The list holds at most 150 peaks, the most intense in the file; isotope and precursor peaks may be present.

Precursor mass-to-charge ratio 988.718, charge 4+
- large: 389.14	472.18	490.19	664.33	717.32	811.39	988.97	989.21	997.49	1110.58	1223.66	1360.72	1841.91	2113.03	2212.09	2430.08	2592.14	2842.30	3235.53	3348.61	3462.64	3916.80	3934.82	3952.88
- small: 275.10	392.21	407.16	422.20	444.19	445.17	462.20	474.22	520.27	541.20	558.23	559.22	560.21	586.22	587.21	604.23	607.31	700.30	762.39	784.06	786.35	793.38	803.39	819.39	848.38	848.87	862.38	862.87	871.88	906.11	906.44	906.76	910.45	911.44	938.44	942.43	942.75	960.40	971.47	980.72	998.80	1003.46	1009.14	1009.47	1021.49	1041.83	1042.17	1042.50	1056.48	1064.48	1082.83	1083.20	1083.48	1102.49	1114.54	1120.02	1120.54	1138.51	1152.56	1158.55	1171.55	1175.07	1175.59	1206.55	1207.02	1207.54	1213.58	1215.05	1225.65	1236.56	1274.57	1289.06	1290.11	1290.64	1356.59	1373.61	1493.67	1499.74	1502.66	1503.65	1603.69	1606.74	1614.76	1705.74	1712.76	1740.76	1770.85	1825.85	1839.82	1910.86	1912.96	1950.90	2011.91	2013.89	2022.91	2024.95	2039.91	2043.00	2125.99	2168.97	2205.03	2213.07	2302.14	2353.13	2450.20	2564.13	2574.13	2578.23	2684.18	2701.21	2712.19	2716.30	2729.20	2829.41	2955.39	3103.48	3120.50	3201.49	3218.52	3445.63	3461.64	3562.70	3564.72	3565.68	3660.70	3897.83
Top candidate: [Gln->pyro-Glu]-QYNTNLNEYLHETHVAEAGFNYHLISVFGSQSTGK
How sure: 99%
Cleavages seen: 27 of 34; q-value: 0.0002; Protein match: GB1/RHD3-type G domain-containing protein (SEY1, A0A8S8ZF01); Position in protein: 35-69; Species: Sordaria macrospora; Neutral mass: 3950.843 Da; Residues the ladder does not order: Q1-Y2, N7-E8, G19-N21, S32-K35
Assigned peaks: 392.21 = y4 | 520.27 = y5 | 607.31 = y6 | 664.33 = y7 | 811.39 = y8 | 910.45 = y9 | 997.49 = y10 | 1110.58 = y11 | 1223.66 = y12 | 1360.72 = y13 | 762.39 = y14 2+ | 1841.91 = y17 | 1912.96 = y18 | 1021.49 = y19 2+ | 2113.03 = y20 | 2212.09 = y21 | 1175.07 = y22 2+ | 2450.20 = y23 | 1290.11 = y24 2+ | 2716.30 = y25 | 906.11 = y25 3+ | 2829.41 = y26 | 3235.53 = y29 | 3348.61 = y30 | 3462.64 = y31 | 275.10 = b2 | 389.14 = b3 | 490.19 = b4 | 604.23 = b5 | 717.32 = b6 | 960.40 = b8 | 1236.56 = b10 | 1373.61 = b11 | 1502.66 = b12 | 1603.69 = b13 | 1740.76 = b14 | 1839.82 = b15 | 1910.86 = b16 | 2039.91 = b17 | 1215.05 = b21 2+ | 2592.14 = b22 | 2729.20 = b23 | 2842.30 = b24 | 2955.39 = b25 | 793.38 = y8-H2O | 2024.95 = y19-NH3 | 3103.48 = y28-H2O | 3218.52 = y29-NH3 | 3445.63 = y31-NH3 | 3660.70 = y33-NH3 | 472.18 = b4-H2O | 586.22 = b5-H2O | 587.21 = b5-NH3 | 700.30 = b6-NH3 | 1356.59 = b11-NH3 | 862.38 = b14-NH3 2+ | 2022.91 = b17-NH3 | 1206.55 = b21-NH3 2+ | 2574.13 = b22-H2O | 2712.19 = b23-NH3 | 462.20 = a4 | 1712.76 = a14 | 2011.91 = a17 | 2564.13 = a22 | 2701.21 = a23 | 407.16 = internal-NEY | 1503.65 = b12 iso1

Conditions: The sample under study is from Sordaria macrospora. Sample conditions: material: mycelium; medium: biomalt maize medium (BMM), liquid; time: 3 days growth; extract: anti-TagRFP-T pulldown, in-gel tryptic digest. For digestion, trypsin was used. Note that the instrument was Q Exactive HF. The peak lists were processed by MaxQuant, which moves fragments of known charge to their 1+ m/z.